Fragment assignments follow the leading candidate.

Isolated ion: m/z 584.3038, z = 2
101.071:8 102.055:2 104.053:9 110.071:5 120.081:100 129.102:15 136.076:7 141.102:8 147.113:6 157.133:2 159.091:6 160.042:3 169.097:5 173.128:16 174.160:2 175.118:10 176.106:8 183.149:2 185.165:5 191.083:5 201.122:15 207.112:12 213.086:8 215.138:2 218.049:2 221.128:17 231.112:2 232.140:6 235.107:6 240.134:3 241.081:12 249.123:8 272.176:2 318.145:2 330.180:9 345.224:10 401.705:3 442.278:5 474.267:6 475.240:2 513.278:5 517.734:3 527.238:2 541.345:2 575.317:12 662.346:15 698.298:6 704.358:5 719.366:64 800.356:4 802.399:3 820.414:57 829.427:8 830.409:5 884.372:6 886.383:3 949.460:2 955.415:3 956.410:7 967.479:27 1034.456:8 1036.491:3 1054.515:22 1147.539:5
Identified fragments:
m/z 175.118: y1 +R
m/z 232.140: y2 +G
m/z 345.224: y3 +I
m/z 474.267: y4 +E
m/z 575.317: y5 +T
m/z 662.346: y6 +S
m/z 719.366: y7 +G
m/z 820.414: y8 +T
m/z 967.479: y9 +F
m/z 1054.515: y10 +S
m/z 201.122: b2 +LS
m/z 802.399: y8-H2O
m/z 401.705: y8-H2O++
m/z 949.460: y9-H2O
m/z 475.240: y9-H2O++
m/z 330.180: b3-H2O
m/z 173.128: a2
m/z 207.112: internal SF-CO
m/z 221.128: internal FT-CO
m/z 231.112: internal FT-H2O
m/z 235.107: internal SF
m/z 249.123: internal FT
m/z 102.055: imm(E)
m/z 120.081: imm(F)
First choice: LSFTGSTEIGR
How sure: 0.99
Competing matches: none close
Modified residues: none
Chemical formula: C50H82N14O18
Theoretical neutral mass: 1166.5932 Da
Intensity explained: 67%
Bonds covered: 10 of 10
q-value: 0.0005
Precursor neutral mass: 1166.593 Da
Order not fixed by the main ion series: none

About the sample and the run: The peptides result from digestion with trypsin. The instrument was Q Exactive.